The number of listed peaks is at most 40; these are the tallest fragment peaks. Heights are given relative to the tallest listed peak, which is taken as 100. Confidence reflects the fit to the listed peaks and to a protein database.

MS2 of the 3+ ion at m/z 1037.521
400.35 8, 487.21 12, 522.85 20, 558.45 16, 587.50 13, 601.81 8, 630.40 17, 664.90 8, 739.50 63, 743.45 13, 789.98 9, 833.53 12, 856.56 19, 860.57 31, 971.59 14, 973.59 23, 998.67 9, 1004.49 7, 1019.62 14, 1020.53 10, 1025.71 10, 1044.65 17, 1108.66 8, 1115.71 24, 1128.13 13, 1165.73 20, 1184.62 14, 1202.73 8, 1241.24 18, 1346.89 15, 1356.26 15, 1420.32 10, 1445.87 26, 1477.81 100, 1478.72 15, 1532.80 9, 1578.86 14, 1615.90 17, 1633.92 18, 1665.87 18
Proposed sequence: (+229.16)-DEISGELAASSGVSTPGSAGHDIITEQPR
Estimated confidence: almost certain, 99%
Elemental formula: C127[13C]4H213N36[15N]O50 | Theoretical neutral mass: 3109.5367 Da | Bond coverage: 18 of 28 | Protein: Huntingtin (HTT, P42858) | Position in protein: 472-500 | Order taken from the database: D1-I3, S4-E6, S11-G12, P16-A19, T25-E26, P28-R29
Labelled peaks: y3+ = 400.35, y5+ = 630.40, y6+ = 743.45, y7+ = 856.56, y8+ = 971.59, y9+ = 1108.66, y10+ = 1165.73, y14+ = 1477.81, y14++ = 739.50, y15+ = 1578.86, y15++ = 789.98, y16+ = 1665.87, y16++ = 833.53, y20++ = 998.67, b3+ = 587.50, b6+ = 860.57, b7+ = 973.59, b8+ = 1044.65, b8++ = 522.85, b9+ = 1115.71, b9++ = 558.45, b10+ = 1202.73, b12+ = 1346.89, b13+ = 1445.87, b14+ = 1532.80, b15+ = 1633.92, b22++ = 1128.13, b24++ = 1241.24, b26++ = 1356.26, b27++ = 1420.32, b15-H2O+ = 1615.90, b23++ or b10-H2O+ = 1184.62, y14+ isotope = 1478.72

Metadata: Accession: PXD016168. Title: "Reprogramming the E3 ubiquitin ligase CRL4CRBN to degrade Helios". The material is from Homo sapiens. Proteins were cut into peptides with trypsin. Instrument = Orbitrap Fusion Lumos; fragmentation = CID. MS2 resolution: low (0.5 m/z tolerance).